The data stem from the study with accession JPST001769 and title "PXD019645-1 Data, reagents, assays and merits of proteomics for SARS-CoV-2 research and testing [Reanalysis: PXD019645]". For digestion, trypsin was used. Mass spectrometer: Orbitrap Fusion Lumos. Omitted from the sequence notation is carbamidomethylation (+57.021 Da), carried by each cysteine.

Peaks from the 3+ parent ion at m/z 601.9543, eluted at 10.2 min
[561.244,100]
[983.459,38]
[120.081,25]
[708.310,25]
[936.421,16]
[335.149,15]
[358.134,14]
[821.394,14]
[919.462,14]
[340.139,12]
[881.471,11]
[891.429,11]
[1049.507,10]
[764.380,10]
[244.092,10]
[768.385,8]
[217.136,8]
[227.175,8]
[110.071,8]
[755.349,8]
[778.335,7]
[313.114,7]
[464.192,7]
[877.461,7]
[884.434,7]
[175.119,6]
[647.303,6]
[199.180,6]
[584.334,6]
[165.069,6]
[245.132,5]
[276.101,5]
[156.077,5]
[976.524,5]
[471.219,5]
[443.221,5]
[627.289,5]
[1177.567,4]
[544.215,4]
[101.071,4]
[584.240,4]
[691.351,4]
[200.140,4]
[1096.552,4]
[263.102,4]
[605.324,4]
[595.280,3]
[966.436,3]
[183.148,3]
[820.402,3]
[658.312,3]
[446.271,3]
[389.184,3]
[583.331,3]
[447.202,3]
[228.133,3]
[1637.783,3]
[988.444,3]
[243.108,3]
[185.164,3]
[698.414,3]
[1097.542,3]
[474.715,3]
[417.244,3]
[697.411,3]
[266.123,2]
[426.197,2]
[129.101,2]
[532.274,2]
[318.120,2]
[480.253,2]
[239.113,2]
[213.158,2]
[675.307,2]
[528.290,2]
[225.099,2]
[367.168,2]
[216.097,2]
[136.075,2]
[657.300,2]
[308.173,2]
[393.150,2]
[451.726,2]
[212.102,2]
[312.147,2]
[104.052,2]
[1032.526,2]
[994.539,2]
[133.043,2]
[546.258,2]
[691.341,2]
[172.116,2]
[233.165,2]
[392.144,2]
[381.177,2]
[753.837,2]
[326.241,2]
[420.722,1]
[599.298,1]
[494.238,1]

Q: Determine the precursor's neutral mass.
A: M = (m/z − 1.00728) × 3 = 1802.841 Da.

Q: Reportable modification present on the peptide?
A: Yes, the peptide bears oxidation on M1.

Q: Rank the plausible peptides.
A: M[Oxidation]QLTHQLDLFPECR
Posterior probability: 0.99

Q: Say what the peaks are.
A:
101.07  Imm-Q
104.05  Imm-M
110.07  Imm-H
120.08  Imm-F
133.04  Imm-C(cam)
175.12  y(1)
212.10  b(2)-CH4SO
239.11  internal TH
266.12  internal HQ
276.10  b(2)
318.12  y(2)-NH3
335.15  y(2)
389.18  b(3)
464.19  y(3)
480.25  internal QLTH
494.24  internal HQLD
544.22  y(4)-NH3
561.24  y(4)
599.30  a(5)
627.29  b(5)
691.35  b(6)-CH4SO
708.31  y(5)
755.35  b(6)
820.40  y(13)-NH3++
821.39  y(6)
919.46  b(8)-CH4SO
936.42  y(7)
966.44  b(8)-NH3
983.46  b(8)
1049.51  y(8)
1096.55  b(9)
1177.57  y(9)

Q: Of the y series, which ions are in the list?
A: y1, y2, y3, y4, y5, y6, y7, y8 and y9.

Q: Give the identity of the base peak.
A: Identity of m/z 561.244: y(4) - the last 4 residues (PECR), charge 1+.

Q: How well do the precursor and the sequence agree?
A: theoretical_mz=601.9554; error=-1.8 ppm.

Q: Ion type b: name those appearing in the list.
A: b2, b3, b5, b6, b8 and b9.